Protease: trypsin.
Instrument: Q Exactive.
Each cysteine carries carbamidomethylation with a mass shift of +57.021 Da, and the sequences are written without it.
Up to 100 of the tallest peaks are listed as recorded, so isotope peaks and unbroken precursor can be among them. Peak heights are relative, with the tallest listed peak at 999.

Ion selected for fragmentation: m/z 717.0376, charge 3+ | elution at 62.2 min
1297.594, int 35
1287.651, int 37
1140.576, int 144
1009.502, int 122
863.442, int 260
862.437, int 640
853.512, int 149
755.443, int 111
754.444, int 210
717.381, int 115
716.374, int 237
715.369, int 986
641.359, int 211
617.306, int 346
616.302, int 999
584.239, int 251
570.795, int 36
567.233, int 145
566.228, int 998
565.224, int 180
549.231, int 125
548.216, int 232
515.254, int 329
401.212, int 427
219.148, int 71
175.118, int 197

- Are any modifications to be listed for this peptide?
  No, nothing to report.

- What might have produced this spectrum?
  IGDKVQIVGDDFFVTNPER [confident]

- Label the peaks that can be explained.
  - 175.118: y1+
- 401.212: y3+
- 515.254: y4+
- 570.795: b11++
- 616.302: y5+
- 617.306: y5+ isotope
- 641.359: b6+
- 715.369: y6+
- 716.374: y6+ isotope
- 717.381: y6+ 2nd isotope
- 754.444: b7+
- 755.443: b7+ isotope
- 853.512: b8+
- 862.437: y7+
- 863.442: y7+ isotope
- 1009.502: y8+
- 1140.576: b11+
- 1287.651: b12+

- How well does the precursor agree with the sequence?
  The m/z calculates to 717.0357, so the error is +2.7 ppm.

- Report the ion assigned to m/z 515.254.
  The annotation at m/z 515.254 is y4+, which stands for the last 4 residues (NPER), charge 1+.